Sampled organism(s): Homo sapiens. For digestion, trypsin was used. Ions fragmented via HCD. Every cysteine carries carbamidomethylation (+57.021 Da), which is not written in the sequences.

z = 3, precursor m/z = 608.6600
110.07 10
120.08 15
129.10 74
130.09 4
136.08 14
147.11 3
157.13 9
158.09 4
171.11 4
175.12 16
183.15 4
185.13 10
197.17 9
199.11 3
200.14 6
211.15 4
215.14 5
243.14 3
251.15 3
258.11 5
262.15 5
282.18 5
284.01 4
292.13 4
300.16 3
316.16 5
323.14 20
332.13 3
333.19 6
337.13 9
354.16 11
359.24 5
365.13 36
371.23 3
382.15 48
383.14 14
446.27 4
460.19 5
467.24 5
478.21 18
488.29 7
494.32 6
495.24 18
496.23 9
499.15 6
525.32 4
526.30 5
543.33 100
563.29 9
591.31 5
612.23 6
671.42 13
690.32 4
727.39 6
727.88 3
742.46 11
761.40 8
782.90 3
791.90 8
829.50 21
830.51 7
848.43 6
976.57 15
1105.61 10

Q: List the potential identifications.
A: KIEGYQEFSAKPLASR
Match confidence: probable

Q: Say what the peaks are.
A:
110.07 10 ?
120.08 15 imm F
129.10 74 ?
130.09 4 ?
136.08 14 imm Y
147.11 3 ?
157.13 9 ?
158.09 4 y1-NH3
171.11 4 ?
175.12 16 y1
183.15 4 ?
185.13 10 ?
197.17 9 ?
199.11 3 ?
200.14 6 ?
211.15 4 ?
215.14 5 ?
243.14 3 ?
251.15 3 ?
258.11 5 ?
262.15 5 y2
282.18 5 internal PLA
284.01 4 ?
292.13 4 ?
300.16 3 internal IEG
316.16 5 y3-NH3
323.14 20 ?
332.13 3 ?
333.19 6 y3
337.13 9 ?
354.16 11 ?
359.24 5 ?
365.13 36 ?
371.23 3 b3
382.15 48 ?
383.14 14 ?
446.27 4 y4
460.19 5 ?
467.24 5 ?
478.21 18 ?
488.29 7 ?
494.32 6 ?
495.24 18 ?
496.23 9 ?
499.15 6 ?
525.32 4 y5-H2O
526.30 5 y5-NH3
543.33 100 y5
563.29 9 ?
591.31 5 b5
612.23 6 ?
671.42 13 y6
690.32 4 ?
727.39 6 ?
727.88 3 ?
742.46 11 y7
761.40 8 ?
782.90 3 y14-H2O(2+)
791.90 8 y14(2+)
829.50 21 y8
830.51 7 ?
848.43 6 b7
976.57 15 y9
1105.61 10 y10

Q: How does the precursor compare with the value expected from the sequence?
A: A theoretical m/z of 608.6599 puts the error at +0.2 ppm.

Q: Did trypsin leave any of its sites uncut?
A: 1 altogether: after K1.

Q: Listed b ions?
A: b3, b5 and b7.

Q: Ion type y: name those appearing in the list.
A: y1, y2, y3, y4, y5, y6, y7, y8, y9, y10 and y14.